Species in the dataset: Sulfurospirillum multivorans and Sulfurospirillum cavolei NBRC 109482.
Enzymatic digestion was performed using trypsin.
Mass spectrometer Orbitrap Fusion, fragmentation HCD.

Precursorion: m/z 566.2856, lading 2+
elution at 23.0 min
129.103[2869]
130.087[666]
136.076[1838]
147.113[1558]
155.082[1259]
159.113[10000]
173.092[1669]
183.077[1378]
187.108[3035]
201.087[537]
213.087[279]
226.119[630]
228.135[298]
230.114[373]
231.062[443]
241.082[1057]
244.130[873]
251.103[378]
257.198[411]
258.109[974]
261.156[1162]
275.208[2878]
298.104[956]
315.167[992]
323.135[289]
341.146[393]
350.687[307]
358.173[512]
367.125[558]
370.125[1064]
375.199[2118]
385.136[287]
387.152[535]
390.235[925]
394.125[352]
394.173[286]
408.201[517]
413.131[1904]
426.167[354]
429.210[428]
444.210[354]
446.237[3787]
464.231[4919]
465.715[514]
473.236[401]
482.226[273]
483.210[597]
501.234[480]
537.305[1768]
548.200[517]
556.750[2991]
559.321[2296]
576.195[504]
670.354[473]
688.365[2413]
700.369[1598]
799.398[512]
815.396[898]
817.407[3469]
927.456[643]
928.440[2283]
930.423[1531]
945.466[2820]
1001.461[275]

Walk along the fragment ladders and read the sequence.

Precursor m/z 566.2856 at 2+ works out to 1130.557 Da neutral mass.

Beginning at water plus a proton (19.018), read the y ions from the C-terminus:
y1 147.113: +128.095 = K
y2 261.156: +114.043 = N
y3 375.199: +114.043 = N
y4 446.237: +71.038 = A
y5 559.321: +113.084 = L/I
y6 688.365: +129.044 = E
y7 817.407: +129.042 = E
y8 945.466: +128.059 = Q
From the final y ion to the full peptide (MH+): 186.10 = a mass that would fit W, or S + V

Take a proton (1.007) as the start and read the b series from the N-terminus:
b2 187.108: +186.101 = a mass that would fit S + V
b3 315.167: +128.059 = Q
b4 444.210: +129.043 = E

Together the steps give {186.101}QEELANNK, with each open stretch written as its mass. Read L as L or I.

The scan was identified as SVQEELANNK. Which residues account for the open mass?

186.101 Da is SV, whose residues add up to 186.100.
Whole peptide: calculated 1130.557 Da, measured 1130.557.

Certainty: 99%
Annotated peaks: 147.11: y1, 261.16: y2, 375.20: y3, 446.24: y4, 559.32: y5, 688.37: y6, 817.41: y7, 945.47: y8, 473.24: y8^2, 187.11: b2, 315.17: b3, 444.21: b4, 129.10: y1-18, 130.09: y1-17, 244.13: y2-17, 358.17: y3-17, 429.21: y4-17, 670.35: y6-18, 799.40: y7-18, 927.46: y8-18, 928.44: y8-17, 464.23: y8-18^2, 159.11: a2, 228.14: internal-VQ, 230.11: internal-QE-28, 258.11: internal-QE, 387.15: internal-QEE